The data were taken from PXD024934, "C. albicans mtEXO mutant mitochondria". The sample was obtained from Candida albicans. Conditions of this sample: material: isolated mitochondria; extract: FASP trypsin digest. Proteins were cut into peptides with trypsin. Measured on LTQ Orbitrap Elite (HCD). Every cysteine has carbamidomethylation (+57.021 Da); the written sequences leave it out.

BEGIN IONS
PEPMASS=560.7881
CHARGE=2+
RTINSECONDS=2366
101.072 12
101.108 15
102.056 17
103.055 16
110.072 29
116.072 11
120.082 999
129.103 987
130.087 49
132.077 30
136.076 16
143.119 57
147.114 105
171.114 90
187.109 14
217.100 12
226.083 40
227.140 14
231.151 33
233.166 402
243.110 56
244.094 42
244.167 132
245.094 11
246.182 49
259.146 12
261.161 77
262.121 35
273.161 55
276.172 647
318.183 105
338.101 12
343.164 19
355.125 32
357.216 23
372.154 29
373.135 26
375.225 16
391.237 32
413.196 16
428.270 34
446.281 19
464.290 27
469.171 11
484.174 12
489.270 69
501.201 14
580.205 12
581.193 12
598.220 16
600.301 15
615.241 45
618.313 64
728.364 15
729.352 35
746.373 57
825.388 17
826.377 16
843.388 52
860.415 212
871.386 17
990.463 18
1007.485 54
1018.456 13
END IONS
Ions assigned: y1 +K 147.114 | y2 +V 246.182 | y3 +E 375.225 | y4 +N 489.270 | y5 +E 618.313 | y6 +Q 746.373 | y7 +N 860.415 | y8 +F 1007.485 | b2 +LF 261.161 | y1-H2O 129.103 | y1-NH3 130.087 | y3-H2O 357.216 | y5-H2O 600.301 | y6-H2O 728.364 | y6-NH3 729.352 | y7-NH3 843.388 | y8-NH3 990.463 | a2 233.166 | int. EN-H2O 226.083 | int. NQ 243.110 | int. EN 244.094 | int. FN 262.121 | int. NEV 343.164 | int. ENE-H2O 355.125 | int. NQE 372.154 | int. ENE 373.135 | imm(Q) 101.072 | imm(K) 101.108 | imm(E) 102.056 | imm(F) 120.082
ID: LFNQENEVK (prob. 0.99)
Modified residues: none
Elemental formula: C49H77N13O17
Intensity explained: 69%
Bonds covered: 8 of 8
Organism: Candida albicans
Observed mass: 1119.562 Da
Stretches of unproven order: none